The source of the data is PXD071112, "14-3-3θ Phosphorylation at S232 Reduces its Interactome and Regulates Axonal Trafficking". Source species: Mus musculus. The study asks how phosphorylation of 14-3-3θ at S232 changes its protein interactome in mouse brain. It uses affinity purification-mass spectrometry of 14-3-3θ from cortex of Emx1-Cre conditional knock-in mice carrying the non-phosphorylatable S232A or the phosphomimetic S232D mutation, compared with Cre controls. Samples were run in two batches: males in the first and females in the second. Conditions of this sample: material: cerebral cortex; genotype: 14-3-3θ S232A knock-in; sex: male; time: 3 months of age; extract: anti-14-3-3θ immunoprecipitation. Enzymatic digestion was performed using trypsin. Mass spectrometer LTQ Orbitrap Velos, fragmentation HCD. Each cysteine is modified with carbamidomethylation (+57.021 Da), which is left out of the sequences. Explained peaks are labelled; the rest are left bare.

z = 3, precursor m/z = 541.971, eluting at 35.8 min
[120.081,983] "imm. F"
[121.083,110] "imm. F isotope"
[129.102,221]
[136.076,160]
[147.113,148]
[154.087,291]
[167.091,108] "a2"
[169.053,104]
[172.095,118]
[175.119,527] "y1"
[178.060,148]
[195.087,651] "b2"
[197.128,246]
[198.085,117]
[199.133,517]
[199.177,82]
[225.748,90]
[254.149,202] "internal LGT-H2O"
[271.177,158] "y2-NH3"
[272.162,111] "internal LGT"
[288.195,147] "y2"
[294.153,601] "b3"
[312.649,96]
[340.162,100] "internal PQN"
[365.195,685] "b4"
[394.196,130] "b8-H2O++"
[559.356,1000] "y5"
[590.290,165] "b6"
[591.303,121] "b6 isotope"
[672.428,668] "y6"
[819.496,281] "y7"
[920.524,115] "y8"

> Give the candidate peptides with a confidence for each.
GHVAPQNTFLGTIIR (secure, 99%)

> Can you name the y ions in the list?
y1, y2, y5, y6, y7 and y8.

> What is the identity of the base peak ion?
m/z 559.356 is due to y5, that is, the last 5 residues (GTIIR), charge 1+.

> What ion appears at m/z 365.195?
mz=365.195; ion=b4; description=the first 4 residues (GHVA), charge 1+